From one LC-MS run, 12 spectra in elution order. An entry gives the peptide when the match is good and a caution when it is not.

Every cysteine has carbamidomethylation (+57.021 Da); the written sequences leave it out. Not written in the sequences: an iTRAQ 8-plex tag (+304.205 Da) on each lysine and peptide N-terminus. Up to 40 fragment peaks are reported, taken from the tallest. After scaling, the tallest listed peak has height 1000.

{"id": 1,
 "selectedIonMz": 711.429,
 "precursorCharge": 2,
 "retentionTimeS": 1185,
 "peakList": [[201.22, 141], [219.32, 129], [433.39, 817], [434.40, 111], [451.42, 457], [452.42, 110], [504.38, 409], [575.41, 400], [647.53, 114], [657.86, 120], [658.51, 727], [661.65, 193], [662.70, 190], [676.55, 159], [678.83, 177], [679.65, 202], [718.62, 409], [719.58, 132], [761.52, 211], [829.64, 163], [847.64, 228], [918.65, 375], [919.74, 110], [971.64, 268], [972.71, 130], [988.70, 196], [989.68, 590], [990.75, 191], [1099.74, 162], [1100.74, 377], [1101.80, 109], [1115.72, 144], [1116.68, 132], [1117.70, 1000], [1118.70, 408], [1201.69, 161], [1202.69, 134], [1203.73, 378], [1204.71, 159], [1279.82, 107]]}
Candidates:
  QAAEGPLK	confident
Modifications: only the fixed ones | Share of listed intensity explained: 47% | Backbone bonds with an ion: 6 of 7 | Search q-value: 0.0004 | Neutral mass: 1420.843 Da | Stretches of unproven order: P6-L7
Marked peaks:
m/z 433.39: b1+
m/z 451.42: y1+
m/z 452.42: y1+ M+1
m/z 504.38: b2+
m/z 575.41: b3+
m/z 661.65: y3+
m/z 718.62: y4+
m/z 719.58: y4+ M+1
m/z 761.52: b5+
m/z 829.64: y5-H2O+
m/z 847.64: y5+
m/z 918.65: y6+
m/z 919.74: y6+ M+1
m/z 971.64: b7+
m/z 989.68: y7+
m/z 990.75: y7+ M+1

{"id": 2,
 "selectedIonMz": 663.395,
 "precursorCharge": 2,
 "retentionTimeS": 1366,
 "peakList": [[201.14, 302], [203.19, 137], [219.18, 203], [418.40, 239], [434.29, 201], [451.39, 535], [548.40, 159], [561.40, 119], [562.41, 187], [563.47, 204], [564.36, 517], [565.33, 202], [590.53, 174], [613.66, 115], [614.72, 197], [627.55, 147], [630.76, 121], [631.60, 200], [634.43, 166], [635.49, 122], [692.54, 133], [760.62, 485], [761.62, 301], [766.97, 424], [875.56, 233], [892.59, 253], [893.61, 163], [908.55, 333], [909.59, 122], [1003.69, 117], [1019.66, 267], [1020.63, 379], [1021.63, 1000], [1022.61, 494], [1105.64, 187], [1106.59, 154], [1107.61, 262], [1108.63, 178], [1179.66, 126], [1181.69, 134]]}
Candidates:
  EAELGAK	leaning
Neutral mass: 1324.775 Da
Marked peaks:
m/z 434.29: b1+
m/z 451.39: y1+
m/z 561.40: y3-H2O+
m/z 562.41: y3-NH3+
m/z 634.43: b3+
m/z 692.54: y4+
m/z 875.56: b6+
m/z 892.59: y6+
m/z 893.61: y6+ M+1

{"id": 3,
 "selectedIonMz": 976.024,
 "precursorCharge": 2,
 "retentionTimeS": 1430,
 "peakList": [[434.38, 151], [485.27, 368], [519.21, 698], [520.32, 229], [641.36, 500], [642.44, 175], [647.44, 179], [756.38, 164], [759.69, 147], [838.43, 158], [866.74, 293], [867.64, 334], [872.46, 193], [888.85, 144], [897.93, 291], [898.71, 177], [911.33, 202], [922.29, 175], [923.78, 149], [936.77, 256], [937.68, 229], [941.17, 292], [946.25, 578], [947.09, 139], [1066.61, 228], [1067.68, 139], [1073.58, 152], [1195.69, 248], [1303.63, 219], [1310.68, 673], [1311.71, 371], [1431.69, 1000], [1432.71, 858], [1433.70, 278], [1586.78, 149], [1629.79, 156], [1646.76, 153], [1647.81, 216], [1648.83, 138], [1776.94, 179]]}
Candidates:
  EKAEEDRYFR	confident
Modifications: only the fixed ones | Share of listed intensity explained: 35% | Backbone bonds with an ion: 8 of 9 | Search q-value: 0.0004 | Neutral mass: 1950.033 Da | Stretches of unproven order: A3-E4
Marked peaks:
m/z 434.38: b1+ or y6-H2O++
m/z 485.27: y3+
m/z 641.36: y4+
m/z 642.44: y4+ M+1
m/z 756.38: y5+
m/z 759.69: y9++
m/z 838.43: a2+
m/z 866.74: b2+
m/z 1066.61: b4+
m/z 1067.68: b4+ M+1
m/z 1195.69: b5+
m/z 1310.68: b6+
m/z 1311.71: b6+ M+1
m/z 1629.79: b8+
m/z 1776.94: b9+

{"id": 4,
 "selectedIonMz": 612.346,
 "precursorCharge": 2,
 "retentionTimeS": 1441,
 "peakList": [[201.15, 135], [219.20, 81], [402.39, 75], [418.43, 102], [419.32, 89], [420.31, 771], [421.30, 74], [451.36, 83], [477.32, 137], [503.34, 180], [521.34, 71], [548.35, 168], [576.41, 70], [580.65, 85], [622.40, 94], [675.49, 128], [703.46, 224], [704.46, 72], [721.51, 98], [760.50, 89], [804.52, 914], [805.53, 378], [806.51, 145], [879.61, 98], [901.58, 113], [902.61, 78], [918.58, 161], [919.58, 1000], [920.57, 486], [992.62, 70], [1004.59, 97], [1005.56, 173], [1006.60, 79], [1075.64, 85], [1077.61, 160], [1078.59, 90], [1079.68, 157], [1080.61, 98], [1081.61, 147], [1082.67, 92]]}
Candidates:
  DTTVTGLGR	confident
Modifications: only the fixed ones | Share of listed intensity explained: 41% | Backbone bonds with an ion: 7 of 8 | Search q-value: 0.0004 | Neutral mass: 1222.677 Da | Stretches of unproven order: G8-R9
Marked peaks:
m/z 402.39: y4+
m/z 420.31: b1+
m/z 421.30: b1+ M+1
m/z 503.34: y5+ or b2-H2O+
m/z 521.34: b2+
m/z 622.40: b3+
m/z 703.46: y7+ or b4-H2O+
m/z 721.51: b4+
m/z 804.52: y8+
m/z 805.53: y8+ M+1
m/z 879.61: b6+
m/z 992.62: b7+

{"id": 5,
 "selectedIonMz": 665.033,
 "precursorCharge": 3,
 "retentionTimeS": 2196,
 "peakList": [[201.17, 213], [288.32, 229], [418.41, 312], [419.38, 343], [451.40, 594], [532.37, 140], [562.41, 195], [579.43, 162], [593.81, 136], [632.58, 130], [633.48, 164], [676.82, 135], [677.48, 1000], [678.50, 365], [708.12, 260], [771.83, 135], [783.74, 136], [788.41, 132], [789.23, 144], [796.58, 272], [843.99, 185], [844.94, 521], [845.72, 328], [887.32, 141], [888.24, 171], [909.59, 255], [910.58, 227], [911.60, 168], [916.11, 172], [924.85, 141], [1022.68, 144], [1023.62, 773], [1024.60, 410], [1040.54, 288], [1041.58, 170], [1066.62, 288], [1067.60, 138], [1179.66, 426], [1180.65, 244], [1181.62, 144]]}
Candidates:
  LGGQNYELHPEK	confident
Modifications: only the fixed ones | Share of listed intensity explained: 43% | Backbone bonds with an ion: 6 of 11 | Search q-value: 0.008 | Neutral mass: 1992.077 Da | Stretches of unproven order: Q4-E7, P10-E11
Marked peaks:
m/z 418.41: b1+
m/z 451.40: y1+
m/z 532.37: b3+
m/z 562.41: y2-H2O+
m/z 677.48: y3+
m/z 678.50: y3+ M+1
m/z 771.83: b11++
m/z 788.41: y11++
m/z 796.58: y4-H2O+
m/z 909.59: y5-H2O+
m/z 1066.62: b7+
m/z 1067.60: b7+ M+1
m/z 1179.66: b8+
m/z 1180.65: b8+ M+1

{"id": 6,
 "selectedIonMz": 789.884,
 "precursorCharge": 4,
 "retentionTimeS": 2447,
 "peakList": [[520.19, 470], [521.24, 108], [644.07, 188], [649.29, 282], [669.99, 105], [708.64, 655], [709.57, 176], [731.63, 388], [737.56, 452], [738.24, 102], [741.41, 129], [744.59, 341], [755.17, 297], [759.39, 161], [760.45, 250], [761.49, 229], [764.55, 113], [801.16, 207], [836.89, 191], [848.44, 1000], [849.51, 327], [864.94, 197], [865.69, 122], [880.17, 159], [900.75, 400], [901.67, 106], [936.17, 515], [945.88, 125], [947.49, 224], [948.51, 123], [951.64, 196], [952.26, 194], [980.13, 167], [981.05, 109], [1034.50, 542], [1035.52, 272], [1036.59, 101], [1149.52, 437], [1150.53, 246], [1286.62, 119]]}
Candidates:
  CFEKNEAIQAAHDSVAQEGQCR	confident
Modifications: only the fixed ones | Share of listed intensity explained: 72% | Backbone bonds with an ion: 12 of 21 | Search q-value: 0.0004 | Neutral mass: 3155.507 Da | Stretches of unproven order: C1-E3, K4-A7, A16-Q17, G19-R22
Marked peaks:
m/z 520.19: y4+
m/z 521.24: y4+ M+1
m/z 644.07: y11++
m/z 649.29: y5+
m/z 708.64: b13+++
m/z 737.56: b14+++
m/z 741.41: b3+
m/z 744.59: b7++
m/z 759.39: y6-H2O+
m/z 801.16: b8++
m/z 836.89: b17+++
m/z 848.44: y7+
m/z 849.51: y7+ M+1
m/z 864.94: b9++
m/z 900.75: b10++
m/z 936.17: b11++
m/z 947.49: y8+
m/z 948.51: y8+ M+1
m/z 1034.50: y9+
m/z 1035.52: y9+ M+1
m/z 1149.52: y10+
m/z 1150.53: y10+ M+1
m/z 1286.62: y11+

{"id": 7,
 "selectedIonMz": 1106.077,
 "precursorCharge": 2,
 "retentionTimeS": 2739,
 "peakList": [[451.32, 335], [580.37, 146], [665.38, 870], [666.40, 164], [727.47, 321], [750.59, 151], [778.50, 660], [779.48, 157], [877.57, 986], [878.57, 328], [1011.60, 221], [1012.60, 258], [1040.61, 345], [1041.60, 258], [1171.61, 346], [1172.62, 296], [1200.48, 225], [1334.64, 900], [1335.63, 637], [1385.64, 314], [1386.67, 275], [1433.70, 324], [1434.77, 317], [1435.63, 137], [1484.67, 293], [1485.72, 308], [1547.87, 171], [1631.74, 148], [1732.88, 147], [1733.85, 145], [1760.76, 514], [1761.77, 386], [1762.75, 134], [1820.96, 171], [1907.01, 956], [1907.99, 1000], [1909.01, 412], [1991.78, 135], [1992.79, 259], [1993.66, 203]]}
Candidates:
  SSGEIVYCGQVFEK	confident
Modifications: only the fixed ones | Share of listed intensity explained: 74% | Backbone bonds with an ion: 10 of 13 | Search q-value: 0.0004 | Neutral mass: 2210.139 Da | Stretches of unproven order: S1-S2, G3-E4, G9-Q10
Marked peaks:
m/z 451.32: y1+ or a2+
m/z 580.37: y2+
m/z 665.38: b4+
m/z 666.40: b4+ M+1
m/z 727.47: y3+
m/z 778.50: b5+
m/z 779.48: b5+ M+1
m/z 877.57: b6+
m/z 878.57: b6+ M+1
m/z 1011.60: y6+
m/z 1012.60: a7+
m/z 1040.61: b7+
m/z 1041.60: b7+ M+1
m/z 1171.61: y7+
m/z 1172.62: y7+ M+1
m/z 1200.48: b8+
m/z 1334.64: y8+
m/z 1335.63: y8+ M+1
m/z 1385.64: b10+
m/z 1386.67: b10+ M+1
m/z 1433.70: y9+
m/z 1434.77: y9+ M+1
m/z 1484.67: b11+
m/z 1485.72: b11+ M+1
m/z 1631.74: b12+
m/z 1732.88: y12+
m/z 1733.85: y12+ M+1
m/z 1760.76: b13+
m/z 1761.77: b13+ M+1

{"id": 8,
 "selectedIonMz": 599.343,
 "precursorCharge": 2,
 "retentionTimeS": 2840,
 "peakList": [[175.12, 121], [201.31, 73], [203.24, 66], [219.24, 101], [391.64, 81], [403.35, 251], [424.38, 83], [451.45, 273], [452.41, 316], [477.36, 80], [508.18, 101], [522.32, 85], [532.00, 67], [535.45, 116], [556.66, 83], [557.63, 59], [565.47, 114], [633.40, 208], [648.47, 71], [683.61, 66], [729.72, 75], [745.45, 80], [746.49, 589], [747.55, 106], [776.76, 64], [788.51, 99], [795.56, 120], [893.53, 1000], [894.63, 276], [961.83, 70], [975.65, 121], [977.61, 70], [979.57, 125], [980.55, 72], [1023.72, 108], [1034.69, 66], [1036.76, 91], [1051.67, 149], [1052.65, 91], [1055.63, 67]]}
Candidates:
  FLTEVER	confident
Modifications: only the fixed ones | Share of listed intensity explained: 40% | Backbone bonds with an ion: 5 of 6 | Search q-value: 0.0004 | Neutral mass: 1196.671 Da | Stretches of unproven order: T3-E4
Marked peaks:
m/z 175.12: y1+
m/z 403.35: y3+
m/z 424.38: a1+
m/z 452.41: b1+
m/z 565.47: b2+
m/z 633.40: y5+
m/z 648.47: b3-H2O+
m/z 746.49: y6+
m/z 747.55: y6+ M+1
m/z 795.56: b4+
m/z 894.63: b5+
m/z 1023.72: b6+

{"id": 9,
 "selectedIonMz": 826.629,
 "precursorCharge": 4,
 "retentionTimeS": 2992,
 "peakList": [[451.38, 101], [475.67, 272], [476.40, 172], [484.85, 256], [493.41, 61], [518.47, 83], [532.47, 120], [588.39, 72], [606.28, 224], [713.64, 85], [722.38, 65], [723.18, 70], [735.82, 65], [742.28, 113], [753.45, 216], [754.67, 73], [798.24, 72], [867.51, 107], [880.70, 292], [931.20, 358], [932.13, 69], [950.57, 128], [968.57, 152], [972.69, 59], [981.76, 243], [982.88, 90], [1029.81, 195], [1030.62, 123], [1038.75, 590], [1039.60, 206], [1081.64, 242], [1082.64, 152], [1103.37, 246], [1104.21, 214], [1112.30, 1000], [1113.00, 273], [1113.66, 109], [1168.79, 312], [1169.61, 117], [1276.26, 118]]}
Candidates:
  STLM(+15.99)NTLFNTTFETEEASHHEECVR	fairly confident
Modifications: oxidation on M4 | Share of listed intensity explained: 60% | Backbone bonds with an ion: 11 of 24 | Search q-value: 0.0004 | Neutral mass: 3302.487 Da | Stretches of unproven order: S1-T2, F12-E13, T14-R25
Marked peaks:
m/z 493.41: b2+
m/z 588.39: b3-H2O+
m/z 606.28: b3+
m/z 722.38: b10++
m/z 742.28: y12++
m/z 753.45: b4+
m/z 867.51: b5+
m/z 880.70: y14++
m/z 931.20: y15++
m/z 950.57: b6-H2O+
m/z 968.57: b6+
m/z 972.69: y16-H2O++
m/z 981.76: y16++
m/z 1038.75: y17++
m/z 1081.64: b7+
m/z 1082.64: b7+ M+1
m/z 1112.30: y18++
m/z 1168.79: y19++
m/z 1276.26: y21++

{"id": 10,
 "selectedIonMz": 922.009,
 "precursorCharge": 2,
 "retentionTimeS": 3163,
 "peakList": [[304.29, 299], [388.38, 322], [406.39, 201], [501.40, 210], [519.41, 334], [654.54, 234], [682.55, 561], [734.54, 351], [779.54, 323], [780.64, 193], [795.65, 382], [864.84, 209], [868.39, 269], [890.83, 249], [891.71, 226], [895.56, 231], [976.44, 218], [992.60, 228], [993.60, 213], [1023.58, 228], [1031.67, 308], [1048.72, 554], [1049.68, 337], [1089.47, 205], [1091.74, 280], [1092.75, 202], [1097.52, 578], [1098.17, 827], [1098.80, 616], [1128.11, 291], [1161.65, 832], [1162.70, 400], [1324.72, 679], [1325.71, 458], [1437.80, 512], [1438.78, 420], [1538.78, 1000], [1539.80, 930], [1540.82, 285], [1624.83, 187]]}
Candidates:
  TLYLQSVTSIEER	confident
Modifications: only the fixed ones | Share of listed intensity explained: 49% | Backbone bonds with an ion: 6 of 12 | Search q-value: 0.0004 | Neutral mass: 1842.003 Da | Stretches of unproven order: Q5-V7, T8-E11, E12-R13
Marked peaks:
m/z 304.29: y2+
m/z 406.39: b1+
m/z 501.40: b2-H2O+
m/z 519.41: b2+
m/z 654.54: a3+
m/z 682.55: b3+
m/z 734.54: y6+
m/z 795.65: b4+
m/z 895.56: a5+
m/z 992.60: b6-H2O+
m/z 1048.72: y9+
m/z 1049.68: y9+ M+1
m/z 1091.74: b7-H2O+
m/z 1161.65: y10+
m/z 1162.70: y10+ M+1
m/z 1324.72: y11+
m/z 1325.71: y11+ M+1
m/z 1437.80: y12+
m/z 1438.78: y12+ M+1

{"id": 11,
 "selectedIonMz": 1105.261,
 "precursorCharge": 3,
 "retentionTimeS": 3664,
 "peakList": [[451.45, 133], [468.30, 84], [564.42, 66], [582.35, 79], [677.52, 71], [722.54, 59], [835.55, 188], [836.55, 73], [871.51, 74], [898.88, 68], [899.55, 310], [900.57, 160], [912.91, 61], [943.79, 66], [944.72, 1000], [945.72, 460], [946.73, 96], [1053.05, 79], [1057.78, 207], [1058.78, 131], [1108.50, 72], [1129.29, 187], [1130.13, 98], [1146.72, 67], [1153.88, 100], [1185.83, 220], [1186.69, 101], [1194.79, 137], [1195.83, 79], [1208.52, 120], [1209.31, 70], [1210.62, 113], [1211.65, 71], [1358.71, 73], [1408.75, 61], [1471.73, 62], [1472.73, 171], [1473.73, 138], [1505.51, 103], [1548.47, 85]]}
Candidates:
  YNM(+15.99)GLPVDFDQYNELHLPAVILK	confident
Modifications: oxidation on M3 | Share of listed intensity explained: 72% | Backbone bonds with an ion: 11 of 22 | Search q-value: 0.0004 | Neutral mass: 3312.761 Da | Stretches of unproven order: M3-L5, P6-D8, F9-D10, Q11-L15, P18-V20
Marked peaks:
m/z 451.45: y1+
m/z 468.30: b1+
m/z 564.42: y2+
m/z 582.35: b2+
m/z 677.52: y3+
m/z 871.51: a5+
m/z 899.55: b5+
m/z 900.57: b5+ M+1
m/z 944.72: y6+
m/z 945.72: y6+ M+1
m/z 1057.78: y7+
m/z 1058.78: y7+ M+1
m/z 1129.29: b16++
m/z 1185.83: b17++
m/z 1194.79: y8+
m/z 1195.83: y8+ M+1
m/z 1208.52: y18++
m/z 1210.62: b8+
m/z 1211.65: b8+ M+1
m/z 1472.73: b10+
m/z 1473.73: b10+ M+1

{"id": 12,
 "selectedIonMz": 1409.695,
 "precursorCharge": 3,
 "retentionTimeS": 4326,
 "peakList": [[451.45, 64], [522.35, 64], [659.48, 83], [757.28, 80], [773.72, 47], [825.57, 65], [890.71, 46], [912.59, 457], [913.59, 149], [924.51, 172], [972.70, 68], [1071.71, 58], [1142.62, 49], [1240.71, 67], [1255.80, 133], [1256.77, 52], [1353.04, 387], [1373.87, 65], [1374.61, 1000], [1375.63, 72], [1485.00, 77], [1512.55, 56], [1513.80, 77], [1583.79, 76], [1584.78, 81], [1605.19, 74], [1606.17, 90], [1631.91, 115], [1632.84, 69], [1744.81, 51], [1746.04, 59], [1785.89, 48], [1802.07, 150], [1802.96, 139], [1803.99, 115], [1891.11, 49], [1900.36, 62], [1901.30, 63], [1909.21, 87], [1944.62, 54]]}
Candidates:
  FQSSAVM(+15.99)ALQEACESYLVGLFEDTNLCAIHAK	fairly confident
Modifications: oxidation on M7 | Share of listed intensity explained: 17% | Backbone bonds with an ion: 8 of 31 | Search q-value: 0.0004 | Neutral mass: 4226.063 Da | Stretches of unproven order: F1-V6, Q10-A12, C13-I29
Marked peaks:
m/z 451.45: y1+
m/z 522.35: y2+
m/z 659.48: y3+
m/z 924.51: b6+
m/z 1071.71: b7+
m/z 1142.62: b8+
m/z 1255.80: b9+
m/z 1256.77: b9+ M+1
m/z 1583.79: b12+
m/z 1584.78: b12+ M+1

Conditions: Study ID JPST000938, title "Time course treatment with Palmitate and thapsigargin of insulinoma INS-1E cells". Sample: Rattus rattus. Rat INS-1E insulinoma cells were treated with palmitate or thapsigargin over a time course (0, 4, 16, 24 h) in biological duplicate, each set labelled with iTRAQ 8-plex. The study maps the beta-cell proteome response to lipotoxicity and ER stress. The protease used was trypsin. Instrument: LTQ Orbitrap Velos, CID. Expect fragment mass errors of up to 0.5 m/z.